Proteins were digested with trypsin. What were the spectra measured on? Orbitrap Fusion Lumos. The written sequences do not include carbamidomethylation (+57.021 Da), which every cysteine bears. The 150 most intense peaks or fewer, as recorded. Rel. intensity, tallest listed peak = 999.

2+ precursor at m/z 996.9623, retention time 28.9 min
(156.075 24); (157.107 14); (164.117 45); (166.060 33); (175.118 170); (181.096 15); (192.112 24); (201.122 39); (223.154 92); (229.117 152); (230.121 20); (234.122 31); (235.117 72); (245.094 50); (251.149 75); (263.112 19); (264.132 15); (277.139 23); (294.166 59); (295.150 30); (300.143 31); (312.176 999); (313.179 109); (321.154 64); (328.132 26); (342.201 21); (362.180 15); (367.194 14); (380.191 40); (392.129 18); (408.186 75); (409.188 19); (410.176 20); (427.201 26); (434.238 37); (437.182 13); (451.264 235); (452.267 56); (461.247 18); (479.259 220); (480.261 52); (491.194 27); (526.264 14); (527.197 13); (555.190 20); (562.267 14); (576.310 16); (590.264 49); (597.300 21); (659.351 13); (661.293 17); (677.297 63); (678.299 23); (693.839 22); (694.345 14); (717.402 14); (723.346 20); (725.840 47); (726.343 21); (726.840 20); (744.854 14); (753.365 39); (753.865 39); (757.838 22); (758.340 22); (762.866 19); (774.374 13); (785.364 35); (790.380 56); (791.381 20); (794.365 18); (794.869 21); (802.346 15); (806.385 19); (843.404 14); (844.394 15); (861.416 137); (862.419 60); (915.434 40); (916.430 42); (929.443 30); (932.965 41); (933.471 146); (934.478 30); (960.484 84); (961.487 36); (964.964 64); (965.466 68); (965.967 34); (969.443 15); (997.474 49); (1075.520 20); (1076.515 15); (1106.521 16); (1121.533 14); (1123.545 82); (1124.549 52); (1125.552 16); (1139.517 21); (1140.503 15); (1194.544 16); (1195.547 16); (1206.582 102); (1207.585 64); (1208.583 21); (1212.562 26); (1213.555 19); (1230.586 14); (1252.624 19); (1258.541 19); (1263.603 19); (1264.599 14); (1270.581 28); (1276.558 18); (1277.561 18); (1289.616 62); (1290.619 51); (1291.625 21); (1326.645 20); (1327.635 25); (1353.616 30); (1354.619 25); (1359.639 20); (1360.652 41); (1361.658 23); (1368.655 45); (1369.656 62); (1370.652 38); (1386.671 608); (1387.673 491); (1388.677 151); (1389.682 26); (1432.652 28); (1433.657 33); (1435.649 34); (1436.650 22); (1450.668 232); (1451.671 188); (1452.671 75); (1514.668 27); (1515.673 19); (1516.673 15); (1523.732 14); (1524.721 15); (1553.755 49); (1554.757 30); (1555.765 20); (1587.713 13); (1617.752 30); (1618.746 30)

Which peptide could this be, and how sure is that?
VEIHPM(ox)M(ox)YVALSYDHR [very high, 99%]

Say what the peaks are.
y1 175.12
y2 312.18
y3 427.20
y4 590.26
y5 677.30
y6 790.38
y7 861.42
y8 960.48
y9 1123.55
y10 1270.58
y12 1514.67
y12 2+ 757.84
b2 229.12
b3 342.20
b4 479.26
b5 576.31
b6 723.35
y1-H2O 157.11
y2-H2O 294.17
y2-NH3 295.15
y3-NH3 410.18
y7-H2O 843.40
y7-NH3 844.39
y9-NH3 1106.52
y10-CH4SO 1206.58
y11-CH4SO 1353.62
y12-CH4SO 1450.67
y12-CH4SO 2+ 725.84
b4-H2O 461.25
b6-CH4SO 659.35
b7-CH4SO 806.39
b8-CH4SO 969.44
b14-CH4SO 1617.75
a2 201.12
a4 451.26
p-CH4SO 2+ 964.96
int. EIH-H2O 362.18
int. EIH 380.19
int. PM(ox)M(ox) 392.13
int. PM(ox)M(ox)Y 555.19
b2 isotope 230.12
y2 isotope 313.18
a4 isotope 452.27
b4 isotope 480.26
y5 isotope 678.30
y12-CH4SO 2+ isotope 726.34
y12-CH4SO 2+ 2nd isotope 726.84
y12 2+ isotope 758.34
y6 isotope 791.38
y7 isotope 862.42
y8 isotope 961.49
p-CH4SO 2+ isotope 965.47
p-CH4SO 2+ 2nd isotope 965.97
y9 isotope 1124.55
y9 2nd isotope 1125.55
y10-CH4SO isotope 1207.59
y10-CH4SO 2nd isotope 1208.58
y11-CH4SO isotope 1354.62
y12-CH4SO isotope 1451.67
y12-CH4SO 2nd isotope 1452.67
y12 isotope 1515.67
y12 2nd isotope 1516.67
b14-CH4SO isotope 1618.75

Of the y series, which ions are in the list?
y1, y2, y3, y4, y5, y6, y7, y8, y9, y10 and y12.